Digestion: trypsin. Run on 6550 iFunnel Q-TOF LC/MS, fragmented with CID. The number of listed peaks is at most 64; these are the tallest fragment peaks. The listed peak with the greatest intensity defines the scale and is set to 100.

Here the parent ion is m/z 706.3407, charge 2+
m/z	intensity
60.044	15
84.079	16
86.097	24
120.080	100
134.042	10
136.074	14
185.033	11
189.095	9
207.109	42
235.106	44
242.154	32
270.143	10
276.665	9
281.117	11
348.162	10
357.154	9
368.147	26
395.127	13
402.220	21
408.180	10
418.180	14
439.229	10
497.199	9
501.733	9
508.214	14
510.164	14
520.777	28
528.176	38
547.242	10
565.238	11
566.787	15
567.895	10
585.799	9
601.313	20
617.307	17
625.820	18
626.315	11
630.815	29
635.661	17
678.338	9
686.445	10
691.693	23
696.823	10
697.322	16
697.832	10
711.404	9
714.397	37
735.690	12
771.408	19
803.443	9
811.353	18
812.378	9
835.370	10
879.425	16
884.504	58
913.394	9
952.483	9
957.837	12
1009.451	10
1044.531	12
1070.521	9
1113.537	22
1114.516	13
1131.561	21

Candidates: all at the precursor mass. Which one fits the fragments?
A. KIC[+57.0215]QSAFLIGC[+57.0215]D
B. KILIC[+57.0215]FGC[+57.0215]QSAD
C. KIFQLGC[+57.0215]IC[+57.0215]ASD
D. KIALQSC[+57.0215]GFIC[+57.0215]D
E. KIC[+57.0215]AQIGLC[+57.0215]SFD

The answer is E. Tally of matched b and y ions: 2 for A, 0 for B, 1 for C, 0 for D and 11 for E.

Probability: 99%
Peaks accounted for: 281.117 [y2] | 368.147 [y3] | 528.176 [y4] | 811.353 [y7] | 402.220 [b3] | 601.313 [b5] | 714.397 [b6] | 771.408 [b7] | 884.504 [b8] | 1044.531 [b9] | 1131.561 [b10] | 510.164 [y4-H2O] | 1113.537 [b10-H2O] | 630.815 [b11-H2O++] | 697.322 [parent-H2O++] | 697.832 [parent-NH3++] | 235.106 [int SF] | 60.044 [S immonium] | 86.097 [L/I immonium] | 120.080 [F immonium]